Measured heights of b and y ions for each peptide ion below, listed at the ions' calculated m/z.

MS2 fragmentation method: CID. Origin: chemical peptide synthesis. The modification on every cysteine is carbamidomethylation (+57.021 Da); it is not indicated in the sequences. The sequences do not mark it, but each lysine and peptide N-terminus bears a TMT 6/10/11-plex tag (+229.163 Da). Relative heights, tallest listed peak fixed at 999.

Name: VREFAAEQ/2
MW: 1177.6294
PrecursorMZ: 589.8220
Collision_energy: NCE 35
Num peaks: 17
276.119 10 y2
329.239 20 b1
381.229 40 b4^2
416.748 100 b5^2
418.193 20 y4
425.706 10 y7^2
452.266 190 b6^2
485.340 30 b2
516.787 999 b7^2
565.262 20 y5
614.382 40 b3
694.304 10 y6
761.451 30 b4
832.488 60 b5
850.405 30 y7
903.525 100 b6
1032.568 160 b7

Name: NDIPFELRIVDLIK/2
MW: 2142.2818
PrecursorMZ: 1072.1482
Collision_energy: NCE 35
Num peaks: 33
344.213 30 b1
376.276 170 y1
459.240 320 b2
489.360 40 y2
572.324 130 b3
599.908 40 y8^2
602.444 519 y3
607.840 10 b8^2
664.382 10 b9^2
713.916 10 b10^2
717.471 60 y4
771.430 230 b11^2
786.490 150 y11^2
816.445 60 b5
827.972 40 b12^2
843.032 999 y12^2
884.514 30 b13^2
900.545 80 y13^2
929.623 60 y6
945.488 120 b6
1058.572 10 b7
1085.724 30 y7
1198.808 190 y8
1214.673 30 b8
1327.851 30 y9
1426.826 30 b10
1474.919 10 y10
1541.853 450 b11
1571.972 200 y11
1654.937 30 b12
1685.056 110 y12
1768.021 60 b13
1800.083 30 y13

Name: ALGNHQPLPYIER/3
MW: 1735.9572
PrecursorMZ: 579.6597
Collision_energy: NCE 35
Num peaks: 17
339.184 60 y5^2
361.711 190 b5^2
417.246 340 y3
425.740 999 b6^2
444.253 30 y7^2
471.313 10 b3
474.267 20 b7^2
508.282 20 y8^2
530.809 90 b8^2
585.356 110 b4
677.362 160 y5
722.415 140 b5
781.930 30 b12^2
790.446 20 y6
850.473 40 b6
887.499 709 y7
1015.557 20 y8